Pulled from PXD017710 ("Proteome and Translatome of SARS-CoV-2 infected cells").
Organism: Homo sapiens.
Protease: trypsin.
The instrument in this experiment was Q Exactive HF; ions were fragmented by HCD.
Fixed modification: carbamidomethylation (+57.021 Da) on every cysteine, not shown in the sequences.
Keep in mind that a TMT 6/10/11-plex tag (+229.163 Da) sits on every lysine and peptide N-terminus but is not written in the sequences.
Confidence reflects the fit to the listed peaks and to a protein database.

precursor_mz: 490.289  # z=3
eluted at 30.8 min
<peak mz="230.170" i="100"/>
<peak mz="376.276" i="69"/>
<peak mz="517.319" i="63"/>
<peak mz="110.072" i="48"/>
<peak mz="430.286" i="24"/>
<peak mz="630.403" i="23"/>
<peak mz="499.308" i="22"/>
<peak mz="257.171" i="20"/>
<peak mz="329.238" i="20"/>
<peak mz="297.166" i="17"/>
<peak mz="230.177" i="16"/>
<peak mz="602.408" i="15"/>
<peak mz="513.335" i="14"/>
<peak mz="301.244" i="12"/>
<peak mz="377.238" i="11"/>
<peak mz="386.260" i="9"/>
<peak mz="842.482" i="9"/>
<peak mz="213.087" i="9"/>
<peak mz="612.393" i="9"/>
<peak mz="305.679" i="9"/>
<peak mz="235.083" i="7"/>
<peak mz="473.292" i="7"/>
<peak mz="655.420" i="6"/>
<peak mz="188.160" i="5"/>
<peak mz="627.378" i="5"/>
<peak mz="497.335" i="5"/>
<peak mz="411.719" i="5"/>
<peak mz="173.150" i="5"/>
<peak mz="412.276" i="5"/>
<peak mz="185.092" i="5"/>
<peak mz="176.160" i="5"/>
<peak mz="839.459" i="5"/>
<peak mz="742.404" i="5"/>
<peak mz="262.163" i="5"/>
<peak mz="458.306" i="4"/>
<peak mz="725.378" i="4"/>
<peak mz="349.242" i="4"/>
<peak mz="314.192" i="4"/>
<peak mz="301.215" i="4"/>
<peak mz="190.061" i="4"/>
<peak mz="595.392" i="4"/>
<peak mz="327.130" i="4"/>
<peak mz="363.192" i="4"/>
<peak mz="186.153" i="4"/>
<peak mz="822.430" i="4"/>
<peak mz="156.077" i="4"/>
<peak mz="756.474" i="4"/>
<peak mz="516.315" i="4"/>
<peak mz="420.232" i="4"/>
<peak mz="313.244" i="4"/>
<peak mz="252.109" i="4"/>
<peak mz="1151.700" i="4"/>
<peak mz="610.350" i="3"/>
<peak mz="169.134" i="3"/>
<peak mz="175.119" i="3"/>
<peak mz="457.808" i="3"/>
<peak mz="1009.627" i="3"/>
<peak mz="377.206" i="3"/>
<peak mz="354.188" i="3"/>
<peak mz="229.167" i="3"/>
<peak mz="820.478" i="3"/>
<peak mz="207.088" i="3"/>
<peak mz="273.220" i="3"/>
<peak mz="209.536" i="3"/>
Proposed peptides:
- VTSLPDNHK, near certain
Mods: only the fixed ones
Monoisotopic mass: 1467.8451 Da
Bonds covered: 8 of 8
Protein match: m-AAA protease-interacting protein 1, mitochondrial (MAIP1, Q8WWC4)
Protein positions: 183-191
Protein's organism: Homo sapiens
Measured neutral mass: 1467.845 Da
Ions assigned: 110.072 [imm(H)] | 185.092 [internal PD-CO] | 213.087 [internal PD] | 230.170 [whole tag] | 252.109 [internal NH] | 257.171 [y2++] | 301.244 [a1] | 305.679 [y3-NH3++] | 314.192 [y3++] | 327.130 [internal PDN] | 329.238 [b1] | 363.192 [y4-NH3++] | 376.276 [y1] | 411.719 [y5-NH3++] | 412.276 [b2-H2O] | 420.232 [y5++] | 430.286 [b2] | 499.308 [b3-H2O] | 513.335 [y2] | 517.319 [b3] | 602.408 [a4] | 610.350 [y3-NH3] | 612.393 [b4-H2O] | 627.378 [y3] | 630.403 [b4] | 725.378 [y4-NH3] | 742.404 [y4] | 822.430 [y5-NH3] | 839.459 [y5] | 842.482 [b6]